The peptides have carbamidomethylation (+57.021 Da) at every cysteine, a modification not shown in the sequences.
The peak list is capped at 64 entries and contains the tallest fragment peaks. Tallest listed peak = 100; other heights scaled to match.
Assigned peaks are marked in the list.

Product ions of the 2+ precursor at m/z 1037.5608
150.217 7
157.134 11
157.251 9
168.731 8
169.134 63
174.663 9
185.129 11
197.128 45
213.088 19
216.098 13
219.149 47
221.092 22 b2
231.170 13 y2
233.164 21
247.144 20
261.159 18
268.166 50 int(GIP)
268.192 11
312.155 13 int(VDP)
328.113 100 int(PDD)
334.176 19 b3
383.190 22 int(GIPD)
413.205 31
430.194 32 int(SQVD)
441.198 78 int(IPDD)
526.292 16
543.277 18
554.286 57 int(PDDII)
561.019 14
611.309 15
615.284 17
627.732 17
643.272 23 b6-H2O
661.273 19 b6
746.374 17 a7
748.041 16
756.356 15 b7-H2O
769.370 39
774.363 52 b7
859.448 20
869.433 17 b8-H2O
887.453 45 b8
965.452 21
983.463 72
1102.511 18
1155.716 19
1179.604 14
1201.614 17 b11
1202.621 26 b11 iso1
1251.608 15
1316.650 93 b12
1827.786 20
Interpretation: YGIPDDIISQVDPVALFVL, probability 0.90
Molecular formula: C98H152N20O29
Monoisotopic mass: 2073.1034 Da
Explained intensity: 51%
Cleavages seen: 8 of 18
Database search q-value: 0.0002
Species: Madurella mycetomatis
Order not fixed by the main ion series: Y1-G2, P4-D6, S9-V11, P13-F17, V18-L19

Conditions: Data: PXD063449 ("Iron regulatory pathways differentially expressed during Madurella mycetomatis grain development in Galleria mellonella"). Sample from Madurella mycetomatis. Sample details: strain: MM55; material: mycelia; treatment: iron limitation; time: 7 days; medium: iron-deplete yeast nitrogen base with glucose and glutamine, pH 6.5; extract: SDS lysate, FASP tryptic digest. The digesting enzyme was trypsin. Instrument and fragmentation method: Q Exactive, HCD.